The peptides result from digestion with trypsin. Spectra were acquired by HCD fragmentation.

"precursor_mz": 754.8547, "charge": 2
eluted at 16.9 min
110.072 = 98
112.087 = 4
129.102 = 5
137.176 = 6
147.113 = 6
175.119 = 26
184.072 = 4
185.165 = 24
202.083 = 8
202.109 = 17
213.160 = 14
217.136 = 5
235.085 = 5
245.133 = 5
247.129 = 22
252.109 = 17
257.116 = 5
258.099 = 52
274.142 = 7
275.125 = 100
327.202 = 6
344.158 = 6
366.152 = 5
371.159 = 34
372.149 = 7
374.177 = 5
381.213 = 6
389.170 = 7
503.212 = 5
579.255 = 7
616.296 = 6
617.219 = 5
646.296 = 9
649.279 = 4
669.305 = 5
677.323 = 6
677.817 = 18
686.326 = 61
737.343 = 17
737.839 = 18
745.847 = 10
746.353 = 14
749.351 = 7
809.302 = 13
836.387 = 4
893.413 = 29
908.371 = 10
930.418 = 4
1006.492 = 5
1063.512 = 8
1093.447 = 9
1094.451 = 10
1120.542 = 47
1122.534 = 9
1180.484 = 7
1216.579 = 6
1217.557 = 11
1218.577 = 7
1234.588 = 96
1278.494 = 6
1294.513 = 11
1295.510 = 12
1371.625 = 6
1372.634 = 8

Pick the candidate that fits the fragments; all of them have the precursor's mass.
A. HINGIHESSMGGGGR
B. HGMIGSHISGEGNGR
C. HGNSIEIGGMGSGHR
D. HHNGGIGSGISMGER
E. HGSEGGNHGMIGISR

Option D: HHNGGIGSGISMGER. Totals of matched b and y ions: 3 for A, 3 for B, 3 for C, 13 for D and 3 for E.

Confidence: 99%
Fragment annotation: b(2)+ = 275.125; imm(H) = 110.072; y(13)+ = 1234.588; y(14)++ = 686.326; y(12)+ = 1120.542; b(3)-H2O+ = 371.159; y(9)+ = 893.413; y(1)+ = 175.119; a(2)+ = 247.129; y(14)-NH3++ = 677.817; internal HN = 252.109; precursor-H2O++ iso1 = 746.353; y(13)-NH3+ = 1217.557; precursor-H2O++ = 745.847; internal GSG = 202.083; y(11)+ = 1063.512; y(5)+ = 579.255; b(3)+ = 389.170; b(6)+ = 616.296; y(14)-H2O++ = 677.323; y(13)-H2O+ = 1216.579; y(3)-NH3+ = 344.158; b(5)+ = 503.212; internal HNGG = 366.152; b(2)-H2O+ = 257.116; y(10)+ = 1006.492; imm(R-NH3) = 112.087; internal GSG-H2O = 184.072; y(8)+ = 836.387